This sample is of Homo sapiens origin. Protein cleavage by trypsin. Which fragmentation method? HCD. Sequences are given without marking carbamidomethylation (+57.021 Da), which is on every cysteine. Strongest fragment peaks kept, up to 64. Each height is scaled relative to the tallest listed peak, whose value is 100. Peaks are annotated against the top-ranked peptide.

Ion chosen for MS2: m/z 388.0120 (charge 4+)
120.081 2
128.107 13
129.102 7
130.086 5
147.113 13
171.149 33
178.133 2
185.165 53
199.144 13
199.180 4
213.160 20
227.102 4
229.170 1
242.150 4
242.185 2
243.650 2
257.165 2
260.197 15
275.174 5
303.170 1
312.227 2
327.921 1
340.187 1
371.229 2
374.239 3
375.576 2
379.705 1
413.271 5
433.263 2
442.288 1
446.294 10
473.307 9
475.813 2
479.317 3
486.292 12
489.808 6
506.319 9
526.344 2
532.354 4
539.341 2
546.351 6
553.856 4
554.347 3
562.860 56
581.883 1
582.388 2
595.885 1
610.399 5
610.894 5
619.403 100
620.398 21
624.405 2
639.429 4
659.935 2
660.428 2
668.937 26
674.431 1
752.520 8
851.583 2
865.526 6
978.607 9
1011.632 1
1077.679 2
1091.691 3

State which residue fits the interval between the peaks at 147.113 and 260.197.
Measured gap 113.084 versus residue mass 113.084: a match to leucine or isoleucine (L/I).

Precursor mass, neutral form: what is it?
First m/z − 1.00728, then × 4: 1548.019 Da.

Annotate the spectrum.
* 147.113 = y(1)
* 260.197 = y(2)
* 486.292 = y(4)
* 243.650 = y(4)++
* 442.288 = y(7)++
* 1011.632 = y(8)
* 506.319 = y(8)++
* 562.860 = y(9)++
* 375.576 = y(9)+++
* 619.403 = y(10)++
* 413.271 = y(10)+++
* 668.937 = y(11)++
* 446.294 = y(11)+++
* 479.317 = y(12)+++
* 213.160 = b(2)
* 312.227 = b(3)
* 129.102 = y(1)-H2O
* 130.086 = y(1)-NH3
* 242.185 = y(2)-H2O
* 371.229 = y(3)-H2O
* 553.856 = y(9)-H2O++
* 554.347 = y(9)-NH3++
* 610.399 = y(10)-H2O++
* 610.894 = y(10)-NH3++
* 659.935 = y(11)-H2O++
* 660.428 = y(11)-NH3++
* 185.165 = a(2)
* 171.149 = internal VV-CO
* 199.144 = internal VV
* 227.102 = internal PE
* 242.150 = internal LQ
* 340.187 = internal PEI
* 526.344 = internal QRLK

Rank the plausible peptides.
IVVLLQRLKPEIK
Est. probability: 99%

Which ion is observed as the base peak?
Identity of m/z 619.403: y(10)++ - the last 10 residues (LLQRLKPEIK), charge 2+.

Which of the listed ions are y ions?
y1, y2, y4, y7, y8, y9, y10, y11 and y12.

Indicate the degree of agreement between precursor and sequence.
By calculation the m/z is 388.0104, which means an error of +4.0 ppm.